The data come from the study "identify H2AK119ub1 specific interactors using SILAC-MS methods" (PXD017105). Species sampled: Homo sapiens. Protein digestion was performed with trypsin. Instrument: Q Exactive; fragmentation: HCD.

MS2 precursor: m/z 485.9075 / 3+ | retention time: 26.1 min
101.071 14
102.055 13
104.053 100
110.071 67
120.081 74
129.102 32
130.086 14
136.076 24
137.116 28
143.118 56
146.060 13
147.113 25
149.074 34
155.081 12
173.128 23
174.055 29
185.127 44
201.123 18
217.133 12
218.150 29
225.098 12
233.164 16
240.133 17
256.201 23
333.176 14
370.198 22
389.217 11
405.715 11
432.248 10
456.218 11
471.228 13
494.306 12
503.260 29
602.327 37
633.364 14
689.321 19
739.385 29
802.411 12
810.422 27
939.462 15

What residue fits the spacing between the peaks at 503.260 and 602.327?
Gap: 99.067 | Match: valine (V) | Residue mass: 99.068

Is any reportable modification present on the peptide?
Yes, it is modified: a heavy SILAC label on R13.

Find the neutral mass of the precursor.
The expression (m/z − 1.00728) × 3 evaluates to 1454.701 Da.

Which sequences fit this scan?
MQGSLEAHVNGFR(+10)
Estimated confidence: 99%

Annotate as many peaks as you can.
imm M 104.05 | imm F 120.08 | imm H 110.07 | y1 185.13 | y5 602.33 | y4 503.26 | y6 739.39 | y7 810.42 | int. SL-CO 173.13 | y6++ 370.20 | int. SL 201.12 | y8 939.46 | imm Q 101.07 | imm E 102.06 | y7++ 405.72 | y3 389.22

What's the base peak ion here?
m/z 104.053 is labelled imm M, which refers to the immonium ion of methionine.